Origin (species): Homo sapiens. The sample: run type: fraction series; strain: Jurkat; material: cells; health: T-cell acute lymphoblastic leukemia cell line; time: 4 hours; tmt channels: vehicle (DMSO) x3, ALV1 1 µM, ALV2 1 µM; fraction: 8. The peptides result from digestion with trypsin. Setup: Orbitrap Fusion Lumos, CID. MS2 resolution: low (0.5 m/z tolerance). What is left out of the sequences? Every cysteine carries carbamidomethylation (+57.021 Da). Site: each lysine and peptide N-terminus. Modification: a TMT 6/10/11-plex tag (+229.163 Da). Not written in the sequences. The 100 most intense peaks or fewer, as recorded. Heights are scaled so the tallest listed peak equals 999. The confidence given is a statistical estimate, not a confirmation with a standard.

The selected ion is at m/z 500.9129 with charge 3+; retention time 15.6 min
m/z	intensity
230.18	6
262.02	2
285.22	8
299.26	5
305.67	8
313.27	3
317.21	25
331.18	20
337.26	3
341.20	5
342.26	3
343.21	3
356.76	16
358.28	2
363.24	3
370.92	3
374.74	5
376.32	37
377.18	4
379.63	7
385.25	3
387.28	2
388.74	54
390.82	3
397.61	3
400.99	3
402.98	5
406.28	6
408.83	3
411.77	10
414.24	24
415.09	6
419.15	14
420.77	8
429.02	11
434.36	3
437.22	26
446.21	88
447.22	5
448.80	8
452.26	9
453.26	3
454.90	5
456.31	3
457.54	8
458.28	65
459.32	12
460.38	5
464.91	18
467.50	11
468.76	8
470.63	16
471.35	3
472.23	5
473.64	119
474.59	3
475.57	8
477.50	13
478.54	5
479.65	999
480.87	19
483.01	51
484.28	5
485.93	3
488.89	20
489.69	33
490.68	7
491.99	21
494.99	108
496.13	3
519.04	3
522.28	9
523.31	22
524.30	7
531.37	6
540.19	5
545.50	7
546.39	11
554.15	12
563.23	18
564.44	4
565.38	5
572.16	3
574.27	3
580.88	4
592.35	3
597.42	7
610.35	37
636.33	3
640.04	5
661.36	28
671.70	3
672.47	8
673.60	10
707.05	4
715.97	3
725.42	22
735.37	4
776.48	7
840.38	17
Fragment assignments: 376.32 y_1, 523.31 y_2, 610.35 y_3, 725.42 y_4, 661.36 b_3, 388.74 b_4(2+), 446.21 b_5(2+), 437.22 b_5-H2O(2+), 494.99 parent-H2O(3+)
Likeliest peptide: M[Oxidation]FHDDSM[Oxidation]K (99%)
Calculated mass: 1499.7154 Da
Precursor error: +1.0 ppm
Intensity explained: 18%
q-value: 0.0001
Organism: Homo sapiens
Order not fixed by the main ion series: M1-H3